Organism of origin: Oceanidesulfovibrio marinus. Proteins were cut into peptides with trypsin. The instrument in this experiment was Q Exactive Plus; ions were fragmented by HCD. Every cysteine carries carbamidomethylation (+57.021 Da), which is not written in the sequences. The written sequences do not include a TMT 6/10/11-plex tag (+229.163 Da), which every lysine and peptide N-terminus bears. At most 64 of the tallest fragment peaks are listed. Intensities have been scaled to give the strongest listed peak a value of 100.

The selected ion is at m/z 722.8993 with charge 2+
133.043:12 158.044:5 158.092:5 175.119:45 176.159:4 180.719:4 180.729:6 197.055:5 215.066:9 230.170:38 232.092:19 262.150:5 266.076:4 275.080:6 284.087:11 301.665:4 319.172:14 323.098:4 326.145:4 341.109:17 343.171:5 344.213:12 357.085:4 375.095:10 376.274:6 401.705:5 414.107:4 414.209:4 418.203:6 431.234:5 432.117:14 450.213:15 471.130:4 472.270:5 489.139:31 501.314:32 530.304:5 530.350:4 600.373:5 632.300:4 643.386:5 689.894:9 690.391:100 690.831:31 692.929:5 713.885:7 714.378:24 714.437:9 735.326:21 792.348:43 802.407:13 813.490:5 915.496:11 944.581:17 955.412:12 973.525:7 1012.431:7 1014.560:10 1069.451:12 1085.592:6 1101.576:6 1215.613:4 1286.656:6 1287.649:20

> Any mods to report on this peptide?
No modifications to list.

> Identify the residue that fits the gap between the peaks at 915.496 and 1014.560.
The gap comes to 99.064. The residue that fits is valine (V), residue mass 99.068.

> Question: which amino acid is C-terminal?
R (arginine).

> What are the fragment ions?
  133.043 imm C(cam)
  158.092 y1-NH3
  175.119 y1
  230.170 whole tag
  343.171 y3-NH3
  344.213 b1
  414.209 y4-NH3
  431.234 y4
  472.270 b2
  530.304 y5
  632.300 b3
  643.386 y6
  713.885 precursor-H2O 2+
  714.378 precursor-NH3 2+
  802.407 b5
  813.490 y8
  915.496 b6
  973.525 y9
  1014.560 b7
  1085.592 b8
  1101.576 y10

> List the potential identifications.
NQCGLIVAGQR, firm